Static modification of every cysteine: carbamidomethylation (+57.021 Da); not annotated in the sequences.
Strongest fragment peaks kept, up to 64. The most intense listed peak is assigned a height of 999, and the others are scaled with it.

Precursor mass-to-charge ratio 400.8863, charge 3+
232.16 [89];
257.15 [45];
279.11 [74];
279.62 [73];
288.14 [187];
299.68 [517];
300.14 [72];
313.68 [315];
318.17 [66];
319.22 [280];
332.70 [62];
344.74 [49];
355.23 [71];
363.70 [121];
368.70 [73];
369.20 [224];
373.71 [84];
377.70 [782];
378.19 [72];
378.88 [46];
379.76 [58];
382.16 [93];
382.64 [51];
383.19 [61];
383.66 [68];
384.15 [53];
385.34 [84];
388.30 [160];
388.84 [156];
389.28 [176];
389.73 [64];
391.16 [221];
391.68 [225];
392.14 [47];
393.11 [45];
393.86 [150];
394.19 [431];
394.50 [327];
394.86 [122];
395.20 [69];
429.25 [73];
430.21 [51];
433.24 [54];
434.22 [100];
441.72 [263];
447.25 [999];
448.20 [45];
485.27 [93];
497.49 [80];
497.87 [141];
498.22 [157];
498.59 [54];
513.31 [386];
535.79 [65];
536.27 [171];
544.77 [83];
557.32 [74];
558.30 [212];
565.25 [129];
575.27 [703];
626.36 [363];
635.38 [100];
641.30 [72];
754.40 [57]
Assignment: IRNEIQQSGR (99%)
Modified residues: none; Monoisotopic mass: 1199.6371 Da; Mass error: -0.0 ppm; Share of listed intensity explained: 48%; Neutral mass: 1199.637 Da; Stretches of unproven order: R2-E4, G9-R10
Annotation: 232.16: y2, 288.14: y5^2+, 313.68: b5^2+, 319.22: y3, 344.74: y6^2+, 377.70: b6^2+, 429.25: y4-H2O, 441.72: b7^2+, 447.25: y4, 448.20: y4 M+1, 485.27: b8^2+ or a4, 513.31: b4, 544.77: y9^2+, 557.32: y5-H2O, 558.30: y5-NH3, 575.27: y5, 626.36: b5, 754.40: b6

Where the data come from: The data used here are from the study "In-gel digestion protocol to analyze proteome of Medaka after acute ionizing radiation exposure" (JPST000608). The peptides come from proteins digested with trypsin. MS2 resolution: low (0.5 m/z tolerance).